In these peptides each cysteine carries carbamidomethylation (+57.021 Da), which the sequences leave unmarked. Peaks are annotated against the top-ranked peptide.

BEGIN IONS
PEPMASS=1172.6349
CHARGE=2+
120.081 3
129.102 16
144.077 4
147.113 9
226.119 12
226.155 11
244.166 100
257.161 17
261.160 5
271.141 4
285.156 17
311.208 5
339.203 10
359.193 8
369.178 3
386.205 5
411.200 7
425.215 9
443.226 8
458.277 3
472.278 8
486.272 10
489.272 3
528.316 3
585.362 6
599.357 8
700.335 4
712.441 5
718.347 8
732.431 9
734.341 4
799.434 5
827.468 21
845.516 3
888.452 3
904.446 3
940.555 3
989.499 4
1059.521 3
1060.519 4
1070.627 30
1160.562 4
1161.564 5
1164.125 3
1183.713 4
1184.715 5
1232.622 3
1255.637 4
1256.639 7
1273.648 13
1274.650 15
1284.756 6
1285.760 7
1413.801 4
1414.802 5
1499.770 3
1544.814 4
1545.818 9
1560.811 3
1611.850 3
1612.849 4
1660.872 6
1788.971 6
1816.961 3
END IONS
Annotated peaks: [(120.081, "Imm-F"), (129.102, "y1-H2O"), (147.113, "y1"), (226.119, "int. PGA"), (226.155, "y2-H2O"), (244.166, "y2"), (261.160, "int. IF"), (339.203, "int. LPGA"), (359.193, "y3"), (472.278, "y4"), (486.272, "int. PGAIF"), (489.272, "int. FIID"), (585.362, "y5"), (599.357, "int. PGAIFI"), (732.431, "y6"), (845.516, "y7"), (1070.627, "y10"), (1164.125, "precursor-NH3(2+)"), (1183.713, "y11"), (1184.715, "y11 isotope"), (1284.756, "y12"), (1285.760, "y12 isotope"), (1413.801, "y13"), (1414.802, "y13 isotope"), (1611.850, "y15-CH4SO"), (1612.849, "y15-CH4SO isotope")]
Candidate: (+42.01)-NLTGIKDM(+15.99)ETLPGAIFIIDPK
Match confidence: fairly confident, 90%
PTMs: acetylation on the N-terminus and oxidation on M8; Molecular formula: C106H174N24O33S; Monoisotopic mass: 2343.2396 Da; Explained intensity: 55%; Cleavages seen: 11 of 20; Precursor neutral mass: 2343.255 Da; Order not shown by the fragments: N1-M8, P12-A14

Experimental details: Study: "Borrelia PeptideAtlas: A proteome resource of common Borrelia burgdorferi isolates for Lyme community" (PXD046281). The material is from Borreliella burgdorferi. Experimental condition: run type: fraction series; strain: B31-5A4; extract: total proteome, high pH reversed-phase fractionation; fraction: fraction 7.